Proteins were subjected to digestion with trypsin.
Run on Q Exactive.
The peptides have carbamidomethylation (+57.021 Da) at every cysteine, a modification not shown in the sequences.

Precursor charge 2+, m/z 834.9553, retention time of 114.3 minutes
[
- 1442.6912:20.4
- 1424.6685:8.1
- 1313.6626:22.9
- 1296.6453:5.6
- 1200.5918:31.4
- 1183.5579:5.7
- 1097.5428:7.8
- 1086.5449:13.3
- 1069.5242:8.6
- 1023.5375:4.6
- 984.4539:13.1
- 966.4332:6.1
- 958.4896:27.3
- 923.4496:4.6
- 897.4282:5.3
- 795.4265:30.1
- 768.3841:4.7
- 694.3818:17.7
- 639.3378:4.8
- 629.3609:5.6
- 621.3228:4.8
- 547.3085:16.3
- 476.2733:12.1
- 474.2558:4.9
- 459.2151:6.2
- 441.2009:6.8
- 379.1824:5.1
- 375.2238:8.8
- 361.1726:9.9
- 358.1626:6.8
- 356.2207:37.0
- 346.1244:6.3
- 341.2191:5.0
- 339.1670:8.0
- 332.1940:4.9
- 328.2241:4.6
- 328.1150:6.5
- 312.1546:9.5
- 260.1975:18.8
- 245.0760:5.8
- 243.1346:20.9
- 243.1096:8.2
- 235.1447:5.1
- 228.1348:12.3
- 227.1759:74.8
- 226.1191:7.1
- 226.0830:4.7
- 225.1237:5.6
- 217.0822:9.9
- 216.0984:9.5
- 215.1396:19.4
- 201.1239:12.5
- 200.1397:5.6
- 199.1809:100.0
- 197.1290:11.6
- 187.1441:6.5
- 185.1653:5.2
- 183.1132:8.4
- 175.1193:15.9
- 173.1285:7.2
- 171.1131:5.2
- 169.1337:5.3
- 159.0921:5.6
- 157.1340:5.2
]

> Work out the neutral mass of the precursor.
Using (m/z − 1.00728) × 2, the mass is 1667.896 Da.

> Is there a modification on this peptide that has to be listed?
No, there is none to report.

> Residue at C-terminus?
It is lysine (K).

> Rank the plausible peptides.
LLEINQYTFATDIK
Probability: 99%
Other possibilities: none

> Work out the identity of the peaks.
ion	m/z
a2	199.18
int IN-CO	200.14
int LE-CO	215.14
int TD	217.08
int LE-H2O	225.12
b2	227.18
int IN	228.13
int NQ	243.11
int LE	243.13
y2	260.20
a3	328.22
b3	356.22
y3	375.22
y4	476.27
y5	547.31
y6	694.38
y7	795.43
y8	958.49
y9-NH3	1069.52
y9	1086.54
y10-NH3	1183.56
y10	1200.59
y11-NH3	1296.65
y11	1313.66

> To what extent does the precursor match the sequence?
With a calculated m/z of 834.9458, the error comes to +11.4 ppm.

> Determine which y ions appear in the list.
y2, y3, y4, y5, y6, y7, y8, y9, y10 and y11.

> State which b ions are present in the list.
b2 and b3.